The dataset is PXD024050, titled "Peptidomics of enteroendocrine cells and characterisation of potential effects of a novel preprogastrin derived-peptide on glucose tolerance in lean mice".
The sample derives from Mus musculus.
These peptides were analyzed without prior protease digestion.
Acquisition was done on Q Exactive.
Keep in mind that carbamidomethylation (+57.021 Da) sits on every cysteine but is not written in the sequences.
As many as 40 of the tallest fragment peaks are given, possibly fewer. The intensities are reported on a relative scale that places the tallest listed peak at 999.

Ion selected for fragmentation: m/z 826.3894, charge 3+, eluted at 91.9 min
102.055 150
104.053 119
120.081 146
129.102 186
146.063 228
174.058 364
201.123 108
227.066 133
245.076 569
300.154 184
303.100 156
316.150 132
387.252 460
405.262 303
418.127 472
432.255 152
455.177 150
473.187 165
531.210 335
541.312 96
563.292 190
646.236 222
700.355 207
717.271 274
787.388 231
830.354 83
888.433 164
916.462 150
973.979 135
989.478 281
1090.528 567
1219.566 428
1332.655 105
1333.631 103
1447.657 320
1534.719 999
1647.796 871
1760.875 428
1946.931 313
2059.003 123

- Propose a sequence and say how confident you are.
  [Acetyl]-MEDLDALLSDLETTTSHMSRLG (secure)

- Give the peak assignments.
  432.255,y4
563.292,y5
700.355,y6
787.388,y7
888.433,y8
989.478,y9
1090.528,y10
1219.566,y11
1332.655,y12
1534.719,y14
1647.796,y15
1760.875,y16
916.462,y17++
1946.931,y18
973.979,y18++
174.058,b1
303.100,b2
418.127,b3
531.210,b4
646.236,b5
717.271,b6
830.354,b7
146.063,a1
201.123,internal-LS
227.066,internal-ED-H2O
245.076,internal-ED
300.154,internal-LDA
316.150,internal-LSD
473.187,internal-EDLD
102.055,Imm-E
104.053,Imm-M

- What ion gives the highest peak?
  m/z 1534.719, ion y14, the last 14 residues (SDLETTTSHMSRLG), charge 1+.

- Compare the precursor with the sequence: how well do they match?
  The calculated m/z comes out at 826.3893, for an error of +0.1 ppm.